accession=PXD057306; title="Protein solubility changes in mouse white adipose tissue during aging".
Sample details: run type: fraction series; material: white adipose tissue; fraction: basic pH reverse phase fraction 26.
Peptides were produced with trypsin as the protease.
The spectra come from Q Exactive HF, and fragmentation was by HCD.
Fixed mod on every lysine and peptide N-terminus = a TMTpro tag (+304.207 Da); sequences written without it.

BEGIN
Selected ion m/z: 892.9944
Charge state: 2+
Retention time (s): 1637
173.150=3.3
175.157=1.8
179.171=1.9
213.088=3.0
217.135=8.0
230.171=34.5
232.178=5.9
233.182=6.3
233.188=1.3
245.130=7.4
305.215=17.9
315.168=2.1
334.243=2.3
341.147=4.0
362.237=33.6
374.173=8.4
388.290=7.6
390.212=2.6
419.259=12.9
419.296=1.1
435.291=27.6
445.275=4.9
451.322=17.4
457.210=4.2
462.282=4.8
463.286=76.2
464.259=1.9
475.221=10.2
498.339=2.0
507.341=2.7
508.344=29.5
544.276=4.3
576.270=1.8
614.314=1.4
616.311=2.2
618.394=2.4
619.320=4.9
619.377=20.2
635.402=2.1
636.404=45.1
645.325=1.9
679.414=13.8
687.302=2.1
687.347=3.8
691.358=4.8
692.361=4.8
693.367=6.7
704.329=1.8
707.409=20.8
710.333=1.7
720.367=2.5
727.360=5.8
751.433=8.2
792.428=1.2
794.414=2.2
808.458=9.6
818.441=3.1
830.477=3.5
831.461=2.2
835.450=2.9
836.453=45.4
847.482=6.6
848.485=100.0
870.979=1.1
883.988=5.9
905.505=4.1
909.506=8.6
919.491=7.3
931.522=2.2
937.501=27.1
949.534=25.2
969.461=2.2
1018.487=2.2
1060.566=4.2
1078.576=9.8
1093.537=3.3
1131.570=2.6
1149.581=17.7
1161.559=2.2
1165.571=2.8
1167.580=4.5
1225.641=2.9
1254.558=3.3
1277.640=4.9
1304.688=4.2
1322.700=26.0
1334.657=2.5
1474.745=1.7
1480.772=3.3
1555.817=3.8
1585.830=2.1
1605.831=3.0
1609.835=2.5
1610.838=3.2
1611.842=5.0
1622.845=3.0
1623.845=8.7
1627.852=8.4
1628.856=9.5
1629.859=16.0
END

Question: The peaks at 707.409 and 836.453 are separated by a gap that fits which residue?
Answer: Taking the difference yields 129.044, in agreement with glutamate (E), residue mass 129.043.

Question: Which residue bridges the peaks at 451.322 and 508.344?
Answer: Difference 57.022, in line with glycine (G) (residue mass 57.021).

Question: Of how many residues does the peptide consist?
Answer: The peptide is 11 residues long.

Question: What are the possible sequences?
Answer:
1. GTPFETPDQGK, 99%

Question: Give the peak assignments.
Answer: 213.09 -> internal-PD, 217.14 -> internal-PF-CO, 245.13 -> internal-PF, 305.22 -> whole tag, 334.24 -> a1, 341.15 -> internal-PDQ, 362.24 -> b1, 374.17 -> internal-PFE, 435.29 -> a2, 445.28 -> b2-H2O, 451.32 -> y1, 463.29 -> b2, 475.22 -> internal-TPFE, 508.34 -> y2, 618.39 -> y3-H2O, 619.38 -> y3-NH3, 636.40 -> y3, 679.41 -> a4, 687.30 -> internal-PFETPD, 707.41 -> b4, 751.43 -> y4, 808.46 -> a5, 818.44 -> b5-H2O, 830.48 -> y5-H2O, 831.46 -> y5-NH3, 836.45 -> b5, 848.49 -> y5, 883.99 -> precursor-H2O++, 909.51 -> a6, 919.49 -> b6-H2O, 931.52 -> y6-H2O, 937.50 -> b6, 949.53 -> y6, 1060.57 -> y7-H2O, 1078.58 -> y7, 1131.57 -> b8-H2O, 1149.58 -> b8, 1225.64 -> y8, 1277.64 -> b9, 1304.69 -> y9-H2O, 1322.70 -> y9, 1334.66 -> b10

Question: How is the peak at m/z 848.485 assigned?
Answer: Assignment for m/z 848.485: y5, i.e. the last 5 residues (PDQGK), charge 1+.

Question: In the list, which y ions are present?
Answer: y1, y2, y3, y4, y5, y6, y7, y8 and y9.